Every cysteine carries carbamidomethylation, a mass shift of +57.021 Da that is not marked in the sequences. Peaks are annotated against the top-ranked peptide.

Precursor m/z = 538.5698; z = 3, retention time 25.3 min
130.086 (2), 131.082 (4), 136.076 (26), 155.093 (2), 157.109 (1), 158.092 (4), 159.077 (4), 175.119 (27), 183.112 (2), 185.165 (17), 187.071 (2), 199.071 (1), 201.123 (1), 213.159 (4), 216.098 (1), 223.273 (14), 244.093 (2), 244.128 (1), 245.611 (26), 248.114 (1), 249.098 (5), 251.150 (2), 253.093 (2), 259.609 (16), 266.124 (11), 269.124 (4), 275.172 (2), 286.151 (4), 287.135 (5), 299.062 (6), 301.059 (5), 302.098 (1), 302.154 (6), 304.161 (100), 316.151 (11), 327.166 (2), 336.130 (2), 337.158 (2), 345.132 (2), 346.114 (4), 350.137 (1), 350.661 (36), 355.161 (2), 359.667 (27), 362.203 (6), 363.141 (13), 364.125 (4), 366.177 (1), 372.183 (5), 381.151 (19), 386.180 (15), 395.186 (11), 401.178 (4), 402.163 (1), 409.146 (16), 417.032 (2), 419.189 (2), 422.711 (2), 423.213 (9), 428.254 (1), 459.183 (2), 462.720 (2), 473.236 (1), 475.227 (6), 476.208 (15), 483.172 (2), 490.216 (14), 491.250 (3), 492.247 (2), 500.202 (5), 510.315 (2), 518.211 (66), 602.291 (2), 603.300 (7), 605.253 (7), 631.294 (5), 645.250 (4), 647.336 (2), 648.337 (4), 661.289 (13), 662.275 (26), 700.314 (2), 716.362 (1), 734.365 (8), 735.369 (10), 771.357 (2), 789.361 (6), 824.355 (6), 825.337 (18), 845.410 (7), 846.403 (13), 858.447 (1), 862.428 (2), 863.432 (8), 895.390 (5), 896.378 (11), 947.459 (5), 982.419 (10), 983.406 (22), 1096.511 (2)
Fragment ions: y(1) +R (175.119); y(2) +E (304.161); y(3) +N(+0.98) (419.189); y(4) +G (476.208); y(5) +E (605.253); y(6) +G (662.275); y(7) +Y (825.337); y(8) +A (896.378); y(9) +S (983.406); b(2) +HQ (266.124); b(3) +D (381.151); b(4) +H (518.211); b(4) 2+ (259.609); b(5) +I (631.294); b(5) 2+ (316.151); b(6) 2+ +S (359.667); b(7) +A (789.361); b(7) 2+ (395.186); y(1)-H2O (157.109); y(1)-NH3 (158.092); y(2)-H2O (286.151); y(2)-NH3 (287.135); y(3)-H2O (401.178); y(3)-NH3 (402.163); y(4)-NH3 (459.183); y(6)-NH3 (645.250); b(2)-H2O (248.114); b(2)-NH3 (249.098); b(3)-H2O (363.141); b(3)-NH3 (364.125); b(4)-H2O (500.202); b(6)-H2O (700.314); b(6)-H2O 2+ (350.661); b(7)-H2O (771.357); b(7)-H2O 2+ (386.180); a(4) (490.216); a(5) (603.300); internal-SA-CO (131.082); internal-SA (159.077); internal-IS-H2O (183.112); internal-GE (187.071); internal-IS (201.123); internal-QD-CO (216.098); internal-QD (244.093); internal-HI (251.150); internal-DH (253.093); internal-EGN(+0.98) (302.098); internal-YGE (350.137); internal-DHI (366.177); imm. Y (136.076)
Best match: HQDHISAYGEGN(+0.98)ER
ID confidence: 99%
Modifications: deamidation on N12 | Chemical formula: C66H96N22O26 | Precursor error: +0.6 ppm | Explained intensity: 69% | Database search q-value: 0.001 | Protein's organism: Cajanus cajan | Precursor neutral mass: 1612.688 Da

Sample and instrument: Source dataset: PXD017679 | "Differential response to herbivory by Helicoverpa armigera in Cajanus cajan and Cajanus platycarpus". Organism(s): Cajanus cajan. Sample conditions: material: leaf. The digest was prepared with trypsin. MS/MS acquired on Q Exactive HF.